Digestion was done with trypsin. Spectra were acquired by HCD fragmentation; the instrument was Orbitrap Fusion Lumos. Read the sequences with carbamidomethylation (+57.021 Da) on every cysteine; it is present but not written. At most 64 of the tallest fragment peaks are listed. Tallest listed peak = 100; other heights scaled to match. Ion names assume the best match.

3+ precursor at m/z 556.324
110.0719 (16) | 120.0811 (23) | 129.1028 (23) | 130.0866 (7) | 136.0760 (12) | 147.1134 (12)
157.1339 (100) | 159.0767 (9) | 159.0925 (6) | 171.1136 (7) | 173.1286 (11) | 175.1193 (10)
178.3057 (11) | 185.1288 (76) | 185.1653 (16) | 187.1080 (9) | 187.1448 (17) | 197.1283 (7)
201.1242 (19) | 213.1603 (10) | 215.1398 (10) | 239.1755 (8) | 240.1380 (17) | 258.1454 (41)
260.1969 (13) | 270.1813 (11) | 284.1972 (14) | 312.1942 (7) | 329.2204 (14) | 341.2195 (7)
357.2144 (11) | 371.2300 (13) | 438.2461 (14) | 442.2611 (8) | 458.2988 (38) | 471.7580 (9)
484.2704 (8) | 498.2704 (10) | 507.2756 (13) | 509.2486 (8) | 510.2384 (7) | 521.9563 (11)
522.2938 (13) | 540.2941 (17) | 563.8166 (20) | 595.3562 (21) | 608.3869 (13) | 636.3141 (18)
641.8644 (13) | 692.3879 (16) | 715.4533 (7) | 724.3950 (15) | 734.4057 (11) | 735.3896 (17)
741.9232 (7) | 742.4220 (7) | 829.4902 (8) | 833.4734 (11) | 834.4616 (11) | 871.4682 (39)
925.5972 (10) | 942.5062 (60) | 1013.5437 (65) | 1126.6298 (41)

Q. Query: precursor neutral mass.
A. Result 1665.950 Da; calc: (m/z − 1.00728) × 3.

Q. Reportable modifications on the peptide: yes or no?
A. No, nothing to report.

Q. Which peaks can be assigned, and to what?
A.
110.07  H immonium
120.08  F immonium
129.10  y1-H2O
130.09  y1-NH3
147.11  y1
157.13  a2
159.08  internal-TG
173.13  internal-VT-CO
185.13  b2
185.17  internal-LV-CO
187.14  internal-TL-CO
197.13  internal-TL-H2O
201.12  internal-VT
213.16  internal-LV
215.14  internal-TL
258.15  internal-VTG
260.20  y2
270.18  internal-GVL
284.20  b3
312.19  internal-PTL
341.22  internal-GVLA
357.21  internal-VTGV
371.23  internal-LVTG
442.26  b5
458.30  y4
471.76  y8++
498.27  y9-H2O++
507.28  y9++
563.82  y10++
595.36  y5
641.86  y12++
692.39  y13++
724.40  y6
741.92  y14++
742.42  y14++ 13C
871.47  y7
942.51  y8
1013.54  y9
1126.63  y10

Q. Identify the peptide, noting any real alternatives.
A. ALVTGVLAAFEHPTLK
Probability correct: 0.99
Could also be: none close

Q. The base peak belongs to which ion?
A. m/z 157.1339 is labelled a2, which refers to the first 2 residues (AL), charge 1+, minus CO.

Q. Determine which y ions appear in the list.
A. y1, y2, y4, y5, y6, y7, y8, y9, y10, y12, y13 and y14.

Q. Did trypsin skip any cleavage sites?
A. No site was missed.